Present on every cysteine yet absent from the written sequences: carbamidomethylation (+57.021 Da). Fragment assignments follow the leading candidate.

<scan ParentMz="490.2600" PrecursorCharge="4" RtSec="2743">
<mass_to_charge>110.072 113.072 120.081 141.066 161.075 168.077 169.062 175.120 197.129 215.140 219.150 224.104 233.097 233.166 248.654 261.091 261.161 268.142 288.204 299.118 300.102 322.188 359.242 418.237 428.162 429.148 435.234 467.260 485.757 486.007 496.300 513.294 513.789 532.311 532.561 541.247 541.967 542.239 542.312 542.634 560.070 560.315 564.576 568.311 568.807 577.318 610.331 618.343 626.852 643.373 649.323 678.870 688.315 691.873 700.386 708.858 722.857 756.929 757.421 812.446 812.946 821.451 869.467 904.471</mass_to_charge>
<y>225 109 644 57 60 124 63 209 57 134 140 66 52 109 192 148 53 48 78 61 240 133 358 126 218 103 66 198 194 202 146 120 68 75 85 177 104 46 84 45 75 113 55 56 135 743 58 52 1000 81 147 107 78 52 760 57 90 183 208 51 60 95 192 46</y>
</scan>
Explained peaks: y1 (175.12) | y2 (288.20) | y3 (359.24) | y4 (496.30) | y4++ (248.65) | y5 (643.37) | y5++ (322.19) | y7 (869.47) | y7++ (435.23) | y9++ (577.32) | y10++ (626.85) | y10+++ (418.24) | y11++ (700.39) | y11+++ (467.26) | y12++ (756.93) | y13++ (821.45) | y9-H2O++ (568.31) | y9-NH3++ (568.81) | y10-NH3++ (618.34) | y11-NH3++ (691.87) | y13-H2O++ (812.45) | b2-H2O (168.08) | b2-NH3 (169.06) | b3-H2O (299.12) | b3-NH3 (300.10) | b4-H2O (428.16) | b4-NH3 (429.15) | b5-H2O (541.25) | b6-H2O (688.32) | b11-H2O++ (649.32) | b12-H2O++ (722.86) | parent-H2O++++ (485.76) | parent-NH3++++ (486.01) | int(ME-CO) (233.10) | int(LF-CO) (233.17) | int(ME) (261.09) | int(LF) (261.16) | immonium H (110.07) | immonium F (120.08) | y13-H2O++ isotope (812.95)
Proposed peptide: QGMELFVQRPEFHALR
Certainty: very high, 99%
Runners-up: none in contention
PTMs: none | Monoisotopic mass: 1956.9992 Da | Precursor mass error: +5.9 ppm | Backbone bonds with an ion: 11 of 15 | Source protein: Aminoacylase-1 (ACY1, Q03154) | Taxon: Homo sapiens | Precursor neutral mass: 1957.011 Da | Residues the ladder does not order: Q1-M3, Q8-R9, P10-E11

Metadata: Organism of origin: Homo sapiens. Peptide fragmentation: HCD.